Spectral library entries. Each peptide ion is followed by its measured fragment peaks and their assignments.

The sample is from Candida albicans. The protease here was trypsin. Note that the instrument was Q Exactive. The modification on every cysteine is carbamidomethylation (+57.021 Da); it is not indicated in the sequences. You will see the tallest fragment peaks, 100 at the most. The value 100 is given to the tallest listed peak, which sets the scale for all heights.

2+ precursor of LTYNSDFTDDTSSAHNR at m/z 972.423
1103.472 : 100 = y10
1250.541 : 59 = y11
1002.428 : 54 = y9
772.371 : 47 = y7
887.405 : 37 = y8
136.075 : 33 = imm Y
1549.621 : 32 = y14-NH3
1453.585 : 27
1808.494 : 27
1427.287 : 26
1365.573 : 26 = y12
1452.623 : 25 = y13
1450.433 : 25
426.222 : 22 = y3
1120.314 : 20
497.256 : 18 = y4
773.108 : 16
671.318 : 15 = y6
379.159 : 15 = int TYN
432.316 : 13
373.807 : 13
398.908 : 12
229.239 : 9
242.582 : 9
158.961 : 8
178.758 : 7
187.900 : 7
190.071 : 7
163.608 : 7
167.958 : 7
159.084 : 7
145.195 : 6
Posterior probability: 99%